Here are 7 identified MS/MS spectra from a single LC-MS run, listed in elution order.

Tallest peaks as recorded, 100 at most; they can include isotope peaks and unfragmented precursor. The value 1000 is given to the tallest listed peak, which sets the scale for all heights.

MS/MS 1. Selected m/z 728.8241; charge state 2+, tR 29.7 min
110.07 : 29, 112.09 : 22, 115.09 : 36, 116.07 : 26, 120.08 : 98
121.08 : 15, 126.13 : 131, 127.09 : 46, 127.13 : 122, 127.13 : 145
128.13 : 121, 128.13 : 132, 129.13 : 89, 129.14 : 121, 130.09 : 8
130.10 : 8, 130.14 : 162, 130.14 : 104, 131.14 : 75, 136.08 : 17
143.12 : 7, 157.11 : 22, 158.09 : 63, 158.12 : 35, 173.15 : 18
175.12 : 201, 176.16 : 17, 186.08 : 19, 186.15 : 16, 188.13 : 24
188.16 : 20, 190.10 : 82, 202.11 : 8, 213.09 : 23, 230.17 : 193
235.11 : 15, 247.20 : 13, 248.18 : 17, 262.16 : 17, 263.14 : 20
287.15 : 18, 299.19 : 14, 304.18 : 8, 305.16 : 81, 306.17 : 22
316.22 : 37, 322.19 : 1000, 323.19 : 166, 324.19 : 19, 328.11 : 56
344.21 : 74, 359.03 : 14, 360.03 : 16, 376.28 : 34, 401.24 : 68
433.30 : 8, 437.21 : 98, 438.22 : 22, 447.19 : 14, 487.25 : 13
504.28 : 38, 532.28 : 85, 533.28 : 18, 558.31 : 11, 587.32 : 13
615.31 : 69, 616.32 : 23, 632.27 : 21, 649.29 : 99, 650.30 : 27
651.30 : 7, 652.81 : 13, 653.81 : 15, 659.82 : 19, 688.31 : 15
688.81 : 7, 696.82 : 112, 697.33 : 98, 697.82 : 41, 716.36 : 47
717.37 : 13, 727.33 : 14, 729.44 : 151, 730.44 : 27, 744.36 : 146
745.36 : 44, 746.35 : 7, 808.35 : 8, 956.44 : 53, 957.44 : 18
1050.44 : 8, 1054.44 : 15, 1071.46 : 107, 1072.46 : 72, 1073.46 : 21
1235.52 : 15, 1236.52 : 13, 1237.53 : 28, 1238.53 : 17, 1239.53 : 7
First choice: [TMT6plex]-NGMM[Oxidation]EPDDFR, 0.98
Precursor error: +0.8 ppm
Source protein: Alpha-actinin-3 (Actn3, O88990)
Residues the ladder does not order: M4-E5, P6-D7
Fragment annotation: 112.09 = immonium R-NH3, 120.08 = immonium F, 121.08 = immonium F iso1, 126.13 = reporter, 127.13 = reporter, 127.13 = reporter, 128.13 = reporter, 128.13 = reporter, 129.13 = reporter, 129.14 = reporter, 130.14 = reporter, 130.14 = reporter, 131.14 = reporter, 157.11 = y1-H2O, 158.09 = y1-NH3, 175.12 = y1, 213.09 = internal PD, 230.17 = tag ion, 304.18 = y2-H2O, 305.16 = y2-NH3, 306.17 = y2-NH3 iso1, 316.22 = a1, 322.19 = y2, 323.19 = y2 iso1, 324.19 = y2 iso2, 328.11 = internal PDD, 344.21 = b1, 401.24 = b2, 437.21 = y3, 438.22 = y3 iso1, 504.28 = a3, 532.28 = b3, 533.28 = b3 iso1, 615.31 = b4-CH4SO, 616.32 = b4-CH4SO iso1, 632.27 = y5-NH3, 649.29 = y5, 650.30 = y5 iso1, 651.30 = y5 iso2, 696.82 = p-CH4SO++, 697.33 = p-CH4SO++ iso1, 697.82 = p-CH4SO++ iso2, 744.36 = b5-CH4SO, 745.36 = b5-CH4SO iso1, 808.35 = b5, 956.44 = b7-CH4SO, 957.44 = b7-CH4SO iso1, 1071.46 = b8-CH4SO, 1072.46 = b8-CH4SO iso1, 1073.46 = b8-CH4SO iso2

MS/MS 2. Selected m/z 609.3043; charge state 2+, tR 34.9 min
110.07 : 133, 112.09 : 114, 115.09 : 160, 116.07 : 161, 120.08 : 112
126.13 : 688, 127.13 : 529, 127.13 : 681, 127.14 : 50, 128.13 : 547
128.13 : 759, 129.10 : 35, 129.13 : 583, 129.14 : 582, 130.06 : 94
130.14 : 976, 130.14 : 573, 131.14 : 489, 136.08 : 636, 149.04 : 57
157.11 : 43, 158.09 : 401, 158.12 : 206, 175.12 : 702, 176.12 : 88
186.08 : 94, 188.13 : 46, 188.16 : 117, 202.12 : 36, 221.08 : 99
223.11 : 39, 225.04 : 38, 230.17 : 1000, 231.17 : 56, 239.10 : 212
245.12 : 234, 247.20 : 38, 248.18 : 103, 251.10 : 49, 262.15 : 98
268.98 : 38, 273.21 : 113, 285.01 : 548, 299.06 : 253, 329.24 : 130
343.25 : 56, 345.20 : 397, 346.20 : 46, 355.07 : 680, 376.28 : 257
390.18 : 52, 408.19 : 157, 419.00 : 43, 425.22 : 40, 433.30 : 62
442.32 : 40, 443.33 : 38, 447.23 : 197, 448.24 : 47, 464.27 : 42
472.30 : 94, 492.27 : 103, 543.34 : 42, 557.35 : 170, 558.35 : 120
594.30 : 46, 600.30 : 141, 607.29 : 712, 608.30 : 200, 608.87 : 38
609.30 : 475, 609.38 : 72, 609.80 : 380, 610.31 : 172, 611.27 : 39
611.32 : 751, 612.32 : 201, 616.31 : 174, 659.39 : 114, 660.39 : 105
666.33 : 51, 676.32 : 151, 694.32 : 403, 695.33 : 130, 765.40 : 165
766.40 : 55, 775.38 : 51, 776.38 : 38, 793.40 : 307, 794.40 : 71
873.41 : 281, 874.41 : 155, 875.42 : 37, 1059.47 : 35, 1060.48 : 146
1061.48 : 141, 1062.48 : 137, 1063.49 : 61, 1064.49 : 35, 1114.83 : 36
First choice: [TMT6plex]-DFDSVYSR, 0.99
Precursor error: +1.1 ppm
Source protein: Small G protein signaling modulator 3 (Sgsm3, Q8VCZ6)
Residues the ladder does not order: none
Fragment annotation: 112.09 = immonium R-NH3, 120.08 = immonium F, 126.13 = reporter, 127.13 = reporter, 127.13 = reporter, 127.14 = reporter, 128.13 = reporter, 128.13 = reporter, 129.13 = reporter, 129.14 = reporter, 130.14 = reporter, 130.14 = reporter, 131.14 = reporter, 136.08 = immonium Y, 157.11 = y1-H2O, 158.09 = y1-NH3, 175.12 = y1, 176.12 = y1 iso1, 223.11 = internal YS-CO, 230.17 = tag ion, 231.17 = tag ion iso1, 245.12 = y2-NH3, 251.10 = internal YS, 262.15 = y2, 345.20 = b1, 346.20 = b1 iso1, 408.19 = y3-NH3, 425.22 = y3, 464.27 = a2, 492.27 = b2, 600.30 = p-H2O++, 607.29 = b3, 608.30 = b3 iso1, 609.30 = p++, 609.80 = p++ iso1, 610.31 = p++ iso2, 611.32 = y5, 612.32 = y5 iso1, 666.33 = a4, 676.32 = b4-H2O, 694.32 = b4, 695.33 = b4 iso1, 765.40 = a5, 766.40 = a5 iso1, 775.38 = b5-H2O, 776.38 = b5-H2O iso1, 793.40 = b5, 794.40 = b5 iso1, 873.41 = y7, 874.41 = y7 iso1, 875.42 = y7 iso2

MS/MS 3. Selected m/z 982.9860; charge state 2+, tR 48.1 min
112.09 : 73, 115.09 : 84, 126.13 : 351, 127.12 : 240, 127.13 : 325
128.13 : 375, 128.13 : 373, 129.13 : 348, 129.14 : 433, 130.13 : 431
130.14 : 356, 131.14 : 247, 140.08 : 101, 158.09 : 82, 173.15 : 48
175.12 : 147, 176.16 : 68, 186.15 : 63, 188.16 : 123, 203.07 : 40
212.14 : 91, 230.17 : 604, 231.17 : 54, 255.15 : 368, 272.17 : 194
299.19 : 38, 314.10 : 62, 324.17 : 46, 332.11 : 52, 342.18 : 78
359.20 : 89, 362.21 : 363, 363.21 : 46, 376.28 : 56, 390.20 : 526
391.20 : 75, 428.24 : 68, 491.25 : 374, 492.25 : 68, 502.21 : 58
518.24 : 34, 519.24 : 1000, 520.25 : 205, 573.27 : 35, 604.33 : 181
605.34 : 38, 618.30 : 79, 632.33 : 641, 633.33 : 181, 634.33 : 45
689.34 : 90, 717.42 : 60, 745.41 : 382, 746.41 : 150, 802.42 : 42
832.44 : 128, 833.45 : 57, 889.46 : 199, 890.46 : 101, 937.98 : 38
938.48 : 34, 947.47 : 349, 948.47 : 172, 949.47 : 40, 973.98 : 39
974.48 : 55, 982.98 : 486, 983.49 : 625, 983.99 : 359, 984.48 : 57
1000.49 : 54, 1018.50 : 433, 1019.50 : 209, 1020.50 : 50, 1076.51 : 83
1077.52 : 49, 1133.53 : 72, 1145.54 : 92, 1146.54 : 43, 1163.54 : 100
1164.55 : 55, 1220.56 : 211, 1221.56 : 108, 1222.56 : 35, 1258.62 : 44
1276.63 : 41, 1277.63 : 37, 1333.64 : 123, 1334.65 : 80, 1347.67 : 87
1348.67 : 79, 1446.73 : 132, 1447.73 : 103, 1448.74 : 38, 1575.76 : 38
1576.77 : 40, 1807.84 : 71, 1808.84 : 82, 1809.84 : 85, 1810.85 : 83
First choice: [TMT6plex]-C[Carbamidomethyl]ELLSDESLAVC[Carbamidomethyl]SPR, 0.99
Precursor error: +1.4 ppm
Source protein: Acylamino-acid-releasing enzyme (Apeh, Q8R146)
Residues the ladder does not order: none
Fragment annotation: 112.09 = immonium R-NH3, 126.13 = reporter, 127.12 = reporter, 127.13 = reporter, 128.13 = reporter, 128.13 = reporter, 129.13 = reporter, 129.14 = reporter, 130.13 = reporter, 130.14 = reporter, 131.14 = reporter, 158.09 = y1-NH3, 175.12 = y1, 203.07 = internal SD, 230.17 = tag ion, 231.17 = tag ion iso1, 255.15 = y2-NH3, 272.17 = y2, 314.10 = internal SDE-H2O, 332.11 = internal SDE, 342.18 = y3-NH3, 359.20 = y3, 362.21 = a1, 363.21 = a1 iso1, 390.20 = b1, 391.20 = b1 iso1, 491.25 = a2, 492.25 = a2 iso1, 502.21 = y4-NH3, 519.24 = b2, 520.25 = b2 iso1, 604.33 = a3, 605.34 = a3 iso1, 618.30 = y5, 632.33 = b3, 633.33 = b3 iso1, 689.34 = y6, 717.42 = a4, 745.41 = b4, 746.41 = b4 iso1, 802.42 = y7, 832.44 = b5, 833.45 = b5 iso1, 889.46 = y8, 890.46 = y8 iso1, 947.47 = b6, 948.47 = b6 iso1, 949.47 = b6 iso2, 973.98 = p-H2O++, 974.48 = p-NH3++, 982.98 = p++, 983.49 = p++ iso1, 983.99 = p++ iso2, 984.48 = p++ iso3, 1000.49 = y9-H2O, 1018.50 = y9, 1019.50 = y9 iso1, 1020.50 = y9 iso2, 1076.51 = b7, 1077.52 = b7 iso1, 1133.53 = y10, 1145.54 = b8-H2O, 1146.54 = b8-H2O iso1, 1163.54 = b8, 1164.55 = b8 iso1, 1220.56 = y11, 1221.56 = y11 iso1, 1222.56 = y11 iso2, 1258.62 = b9-H2O, 1276.63 = b9, 1277.63 = b9 iso1, 1333.64 = y12, 1334.65 = y12 iso1, 1347.67 = b10, 1348.67 = b10 iso1, 1446.73 = b11, 1447.73 = b11 iso1, 1448.74 = b11 iso2, 1575.76 = y14, 1576.77 = y14 iso1

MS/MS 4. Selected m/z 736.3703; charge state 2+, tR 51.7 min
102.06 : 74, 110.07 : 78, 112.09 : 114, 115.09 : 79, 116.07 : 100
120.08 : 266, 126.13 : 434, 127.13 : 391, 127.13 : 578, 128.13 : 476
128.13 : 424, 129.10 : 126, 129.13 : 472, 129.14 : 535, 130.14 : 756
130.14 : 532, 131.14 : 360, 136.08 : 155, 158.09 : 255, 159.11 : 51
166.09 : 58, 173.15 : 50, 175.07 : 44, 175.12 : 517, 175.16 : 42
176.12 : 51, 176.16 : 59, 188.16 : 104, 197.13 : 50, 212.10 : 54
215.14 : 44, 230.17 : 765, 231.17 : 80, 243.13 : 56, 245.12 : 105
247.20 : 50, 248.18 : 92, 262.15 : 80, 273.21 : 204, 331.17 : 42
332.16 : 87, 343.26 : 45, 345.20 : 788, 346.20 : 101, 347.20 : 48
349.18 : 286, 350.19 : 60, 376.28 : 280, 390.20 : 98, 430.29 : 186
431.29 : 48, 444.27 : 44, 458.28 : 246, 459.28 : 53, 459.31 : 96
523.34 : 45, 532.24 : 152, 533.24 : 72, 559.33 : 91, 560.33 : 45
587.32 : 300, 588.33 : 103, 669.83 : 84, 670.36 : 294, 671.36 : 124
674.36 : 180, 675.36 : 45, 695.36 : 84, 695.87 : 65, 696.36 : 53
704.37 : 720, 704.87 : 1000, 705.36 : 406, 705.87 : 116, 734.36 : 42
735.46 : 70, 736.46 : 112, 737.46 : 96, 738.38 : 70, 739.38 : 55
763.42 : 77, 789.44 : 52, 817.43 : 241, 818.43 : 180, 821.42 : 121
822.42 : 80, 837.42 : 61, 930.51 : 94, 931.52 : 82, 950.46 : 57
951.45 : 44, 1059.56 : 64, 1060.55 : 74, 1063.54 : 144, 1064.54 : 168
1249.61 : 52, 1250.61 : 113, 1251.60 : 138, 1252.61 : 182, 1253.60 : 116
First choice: [TMT6plex]-DIEM[Oxidation]FLESSR, 0.99
Precursor error: +2.2 ppm
Source protein: Striatin-interacting protein 1 (Strip1, Q8C079)
Residues the ladder does not order: F5-E7
Fragment annotation: 102.06 = immonium E, 112.09 = immonium R-NH3, 120.08 = immonium F, 126.13 = reporter, 127.13 = reporter, 127.13 = reporter, 128.13 = reporter, 128.13 = reporter, 129.13 = reporter, 129.14 = reporter, 130.14 = reporter, 130.14 = reporter, 131.14 = reporter, 158.09 = y1-NH3, 175.12 = y1, 176.12 = y1 iso1, 230.17 = tag ion, 231.17 = tag ion iso1, 245.12 = y2-NH3, 262.15 = y2, 331.17 = y3-H2O, 332.16 = y3-NH3, 345.20 = b1, 346.20 = b1 iso1, 347.20 = b1 iso2, 349.18 = y3, 350.19 = y3 iso1, 390.20 = internal FLE, 430.29 = a2, 431.29 = a2 iso1, 458.28 = b2, 459.28 = b2 iso1, 559.33 = a3, 560.33 = a3 iso1, 587.32 = b3, 588.33 = b3 iso1, 670.36 = b4-CH4SO, 671.36 = b4-CH4SO iso1, 704.37 = p-CH4SO++, 704.87 = p-CH4SO++ iso1, 705.36 = p-CH4SO++ iso2, 705.87 = p-CH4SO++ iso3, 734.36 = b4, 738.38 = y6, 739.38 = y6 iso1, 817.43 = b5-CH4SO, 818.43 = b5-CH4SO iso1, 821.42 = y7-CH4SO, 822.42 = y7-CH4SO iso1, 930.51 = b6-CH4SO, 931.52 = b6-CH4SO iso1, 950.46 = y8-CH4SO, 1059.56 = b7-CH4SO, 1060.55 = b7-CH4SO iso1, 1063.54 = y9-CH4SO, 1064.54 = y9-CH4SO iso1

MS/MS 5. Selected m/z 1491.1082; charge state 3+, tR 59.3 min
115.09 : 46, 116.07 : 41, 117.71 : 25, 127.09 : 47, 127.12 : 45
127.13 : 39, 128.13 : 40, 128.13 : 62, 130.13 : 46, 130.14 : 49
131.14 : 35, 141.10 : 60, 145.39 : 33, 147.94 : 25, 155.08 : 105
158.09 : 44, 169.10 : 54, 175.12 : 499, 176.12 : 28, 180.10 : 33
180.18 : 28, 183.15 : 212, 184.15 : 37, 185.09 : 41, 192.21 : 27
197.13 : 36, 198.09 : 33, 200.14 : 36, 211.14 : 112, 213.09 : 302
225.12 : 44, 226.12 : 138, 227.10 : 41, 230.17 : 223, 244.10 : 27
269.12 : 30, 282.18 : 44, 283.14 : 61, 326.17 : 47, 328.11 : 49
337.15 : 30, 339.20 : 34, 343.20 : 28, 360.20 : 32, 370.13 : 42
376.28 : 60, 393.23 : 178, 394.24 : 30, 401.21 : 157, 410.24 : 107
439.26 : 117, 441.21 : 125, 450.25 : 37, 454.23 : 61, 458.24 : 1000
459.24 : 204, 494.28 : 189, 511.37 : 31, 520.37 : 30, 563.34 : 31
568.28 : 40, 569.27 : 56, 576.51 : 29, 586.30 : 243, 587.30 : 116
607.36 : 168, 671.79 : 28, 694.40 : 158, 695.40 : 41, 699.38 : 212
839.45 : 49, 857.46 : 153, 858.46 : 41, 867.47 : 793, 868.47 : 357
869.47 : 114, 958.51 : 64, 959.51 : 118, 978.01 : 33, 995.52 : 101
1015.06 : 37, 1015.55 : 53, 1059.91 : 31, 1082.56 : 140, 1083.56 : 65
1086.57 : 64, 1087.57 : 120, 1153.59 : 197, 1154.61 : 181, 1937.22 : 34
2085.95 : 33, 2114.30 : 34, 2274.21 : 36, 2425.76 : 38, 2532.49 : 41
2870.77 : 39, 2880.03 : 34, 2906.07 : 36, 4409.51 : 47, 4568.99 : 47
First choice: [TMT6plex]-YTLSYTAGPQGSPLLDPDIQITGNNIM[Oxidation]LVASQPALQGPER, 0.90
Precursor error: +1.9 ppm
Source protein: Basement membrane-specific heparan sulfate proteoglycan core protein (Hspg2, Q05793)
Residues the ladder does not order: A7-G8, P9-V29, P33-A34, P38-E39
Fragment annotation: 127.09 = internal GP-CO, 127.12 = reporter, 127.13 = reporter, 128.13 = reporter, 128.13 = reporter, 130.13 = reporter, 130.14 = reporter, 131.14 = reporter, 141.10 = internal PA-CO, 155.08 = internal GP, 158.09 = y1-NH3, 169.10 = internal PA, 175.12 = y1, 176.12 = y1 iso1, 183.15 = internal PL-CO, 184.15 = internal PL-CO iso1, 185.09 = internal SP, 211.14 = internal PL, 213.09 = internal DP, 226.12 = internal PQ, 227.10 = internal PE, 230.17 = tag ion, 282.18 = internal PAL, 283.14 = internal GPQ, 326.17 = internal LDP, 328.11 = internal DPD, 343.20 = internal QIT, 360.20 = internal M[Oxidation]LV, 393.23 = b1, 394.24 = b1 iso1, 401.21 = y3, 410.24 = internal QPAL, 439.26 = internal PLLD, 441.21 = y4-NH3, 454.23 = internal PDIQ, 458.24 = y4, 459.24 = y4 iso1, 494.28 = b2, 568.28 = y5-H2O, 569.27 = y5-NH3, 586.30 = y5, 587.30 = y5 iso1, 607.36 = b3, 694.40 = b4, 695.40 = b4 iso1, 699.38 = y6, 839.45 = b5-H2O, 857.46 = b5, 858.46 = b5 iso1, 867.47 = y8, 868.47 = y8 iso1, 869.47 = y8 iso2, 958.51 = b6, 995.52 = y9, 1082.56 = y10, 1083.56 = y10 iso1, 1086.57 = b8, 1153.59 = y11, 1154.61 = y11 iso1

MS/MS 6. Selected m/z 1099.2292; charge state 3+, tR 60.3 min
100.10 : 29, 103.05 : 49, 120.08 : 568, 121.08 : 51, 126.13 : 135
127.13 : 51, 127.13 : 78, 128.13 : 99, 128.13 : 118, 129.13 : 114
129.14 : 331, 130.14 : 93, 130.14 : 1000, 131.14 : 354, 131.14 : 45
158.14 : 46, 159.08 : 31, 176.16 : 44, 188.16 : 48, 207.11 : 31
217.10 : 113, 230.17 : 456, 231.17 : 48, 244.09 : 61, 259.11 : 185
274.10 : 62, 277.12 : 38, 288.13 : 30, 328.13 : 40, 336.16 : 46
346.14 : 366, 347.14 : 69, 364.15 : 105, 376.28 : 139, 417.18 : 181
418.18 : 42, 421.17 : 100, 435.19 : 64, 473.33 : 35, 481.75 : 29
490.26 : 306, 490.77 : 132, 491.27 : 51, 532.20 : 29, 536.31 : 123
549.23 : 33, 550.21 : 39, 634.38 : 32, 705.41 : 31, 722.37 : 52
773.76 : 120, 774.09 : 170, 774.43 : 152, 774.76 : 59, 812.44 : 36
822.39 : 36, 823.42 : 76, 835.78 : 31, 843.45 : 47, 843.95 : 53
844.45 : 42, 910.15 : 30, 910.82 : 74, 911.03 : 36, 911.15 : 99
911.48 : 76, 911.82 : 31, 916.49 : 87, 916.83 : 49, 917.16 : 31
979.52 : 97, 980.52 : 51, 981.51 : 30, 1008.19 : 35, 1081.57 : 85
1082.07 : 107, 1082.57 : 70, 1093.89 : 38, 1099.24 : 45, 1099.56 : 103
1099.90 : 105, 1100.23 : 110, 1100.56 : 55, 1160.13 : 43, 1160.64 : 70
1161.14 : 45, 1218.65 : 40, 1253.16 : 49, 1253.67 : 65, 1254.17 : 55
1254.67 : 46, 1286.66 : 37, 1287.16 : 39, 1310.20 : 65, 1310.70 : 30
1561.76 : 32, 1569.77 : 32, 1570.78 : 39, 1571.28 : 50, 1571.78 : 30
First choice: [Acetyl]-SFSADQIADFK[TMT6plex]EAFLLFDRTGEC[Carbamidomethyl]K[TMT6plex], 0.99
Precursor error: +0.6 ppm
Residues the ladder does not order: S1-F2, Q6-I7, A8-D9, F10-E12, A13-D18, G21-E22
Fragment annotation: 120.08 = immonium F, 121.08 = immonium F iso1, 126.13 = reporter, 127.13 = reporter, 127.13 = reporter, 128.13 = reporter, 128.13 = reporter, 129.13 = reporter, 129.14 = reporter, 130.14 = reporter, 130.14 = reporter, 131.14 = reporter, 131.14 = reporter, 159.08 = internal SA, 230.17 = tag ion, 231.17 = tag ion iso1, 244.09 = internal DQ, 259.11 = b2-H2O, 274.10 = internal SAD, 277.12 = b2, 336.16 = a3, 346.14 = b3-H2O, 347.14 = b3-H2O iso1, 364.15 = b3, 376.28 = y1, 417.18 = b4-H2O, 418.18 = b4-H2O iso1, 421.17 = internal FSAD, 435.19 = b4, 481.75 = y6-NH3++, 490.26 = y6++, 490.77 = y6++ iso1, 491.27 = y6++ iso2, 532.20 = b5-H2O, 536.31 = y2, 550.21 = b5, 634.38 = internal FK[TMT6plex]E, 705.41 = internal FK[TMT6plex]EA, 722.37 = y4, 823.42 = y5, 843.45 = y12++, 843.95 = y12++ iso1, 844.45 = y12++ iso2, 979.52 = y6, 980.52 = y6 iso1, 1160.13 = y15++, 1160.64 = y15++ iso1, 1161.14 = y15++ iso2, 1253.16 = y17++, 1253.67 = y17++ iso1, 1254.17 = y17++ iso2, 1254.67 = y17++ iso3

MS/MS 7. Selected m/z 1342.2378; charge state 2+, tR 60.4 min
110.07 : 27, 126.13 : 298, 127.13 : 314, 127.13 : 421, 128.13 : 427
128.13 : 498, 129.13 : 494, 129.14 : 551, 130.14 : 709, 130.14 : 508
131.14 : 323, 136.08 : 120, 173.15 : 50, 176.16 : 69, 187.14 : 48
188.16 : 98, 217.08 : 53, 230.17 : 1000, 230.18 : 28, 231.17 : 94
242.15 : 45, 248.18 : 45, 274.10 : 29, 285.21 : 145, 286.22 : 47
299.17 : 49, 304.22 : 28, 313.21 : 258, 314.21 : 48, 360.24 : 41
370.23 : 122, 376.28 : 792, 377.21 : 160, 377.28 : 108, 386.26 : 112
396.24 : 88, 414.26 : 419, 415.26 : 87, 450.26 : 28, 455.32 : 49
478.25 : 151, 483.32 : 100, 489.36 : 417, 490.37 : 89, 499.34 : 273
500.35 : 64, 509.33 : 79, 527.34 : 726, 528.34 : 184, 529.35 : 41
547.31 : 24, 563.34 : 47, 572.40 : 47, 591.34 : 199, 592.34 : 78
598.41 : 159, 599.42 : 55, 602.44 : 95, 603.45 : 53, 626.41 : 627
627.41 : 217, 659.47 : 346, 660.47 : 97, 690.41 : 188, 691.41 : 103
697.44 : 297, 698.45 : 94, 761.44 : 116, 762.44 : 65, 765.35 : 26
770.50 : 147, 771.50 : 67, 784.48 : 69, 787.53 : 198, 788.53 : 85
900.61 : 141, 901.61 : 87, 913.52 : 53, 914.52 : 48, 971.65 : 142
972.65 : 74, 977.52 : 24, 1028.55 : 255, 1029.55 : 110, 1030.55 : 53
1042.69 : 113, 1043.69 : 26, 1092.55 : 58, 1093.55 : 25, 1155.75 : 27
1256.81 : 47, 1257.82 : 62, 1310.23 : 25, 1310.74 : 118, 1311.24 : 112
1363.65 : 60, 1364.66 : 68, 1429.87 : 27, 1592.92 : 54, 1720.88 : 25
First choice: [TMT6plex]-M[Oxidation]TLVASEDYGDTLAAIQGLLK[TMT6plex], 0.99
Precursor error: +2.0 ppm
Source protein: Spectrin alpha chain, non-erythrocytic 1 (Sptan1, P16546)
Residues the ladder does not order: S6-E7, Y9-D11, T12-L13
Fragment annotation: 126.13 = reporter, 127.13 = reporter, 127.13 = reporter, 128.13 = reporter, 128.13 = reporter, 129.13 = reporter, 129.14 = reporter, 130.14 = reporter, 130.14 = reporter, 131.14 = reporter, 136.08 = immonium Y, 230.17 = tag ion, 231.17 = tag ion iso1, 274.10 = internal GDT, 299.17 = internal IQG, 314.21 = internal TLV, 376.28 = y1, 377.21 = b1, 377.28 = y1 iso1, 414.26 = b2-CH4SO, 415.26 = b2-CH4SO iso1, 450.26 = a2, 478.25 = b2, 489.36 = y2, 490.37 = y2 iso1, 527.34 = b3-CH4SO, 528.34 = b3-CH4SO iso1, 529.35 = b3-CH4SO iso2, 563.34 = a3, 591.34 = b3, 592.34 = b3 iso1, 602.44 = y3, 603.45 = y3 iso1, 626.41 = b4-CH4SO, 627.41 = b4-CH4SO iso1, 659.47 = y4, 660.47 = y4 iso1, 690.41 = b4, 691.41 = b4 iso1, 697.44 = b5-CH4SO, 698.45 = b5-CH4SO iso1, 761.44 = b5, 762.44 = b5 iso1, 770.50 = y5-NH3, 771.50 = y5-NH3 iso1, 784.48 = b6-CH4SO, 787.53 = y5, 788.53 = y5 iso1, 900.61 = y6, 901.61 = y6 iso1, 913.52 = b7-CH4SO, 914.52 = b7-CH4SO iso1, 971.65 = y7, 972.65 = y7 iso1, 977.52 = b7, 1028.55 = b8-CH4SO, 1029.55 = b8-CH4SO iso1, 1030.55 = b8-CH4SO iso2, 1042.69 = y8, 1043.69 = y8 iso1, 1092.55 = b8, 1093.55 = b8 iso1, 1256.81 = y10, 1257.82 = y10 iso1, 1310.23 = p-CH4SO++

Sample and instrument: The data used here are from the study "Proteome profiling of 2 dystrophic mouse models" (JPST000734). The sample was sourced from Mus musculus. Sample details: strain: C57BL/6 background; material: tibialis anterior muscle; health: mixed: healthy and Duchenne muscular dystrophy models; time: 80 weeks of age; multiplexed genotypes: wild type, mdx, mdx52 (3 mice each); fraction: IEF fraction 20. The protein sample was treated with trypsin for digestion. Fragment spectra were generated by HCD and measured on Q Exactive.